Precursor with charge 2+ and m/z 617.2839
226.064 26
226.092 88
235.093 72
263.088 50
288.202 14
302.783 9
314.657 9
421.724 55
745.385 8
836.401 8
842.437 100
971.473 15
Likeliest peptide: C[Methylthio]LEPEGAAELR
Confidence: good, 90%
Error: +0.2 ppm
Matched intensity: 69%
Bond coverage: 4 of 10
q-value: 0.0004
From protein: Aminopeptidase B (RNPEP, Q9H4A4)
Protein's organism: Homo sapiens
Order taken from the database: C1-L2, E5-E9, L10-R11
Explained peaks:
a2: 235.093
b2: 263.088
y2: 288.202
y8 2+: 421.724
y7: 745.385
y8: 842.437
y9: 971.473

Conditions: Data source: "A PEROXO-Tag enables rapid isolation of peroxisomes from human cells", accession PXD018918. The sample was taken from Homo sapiens. Experimental condition: strain: HEK293T; material: whole-cell lysate; extract: none (whole-cell digest); pool: Control-PEROXO and HA-PEROXO cells combined, high pH fractionated. Proteolysis: trypsin. The mass spectrometer used for acquisition was Q Exactive HF-X.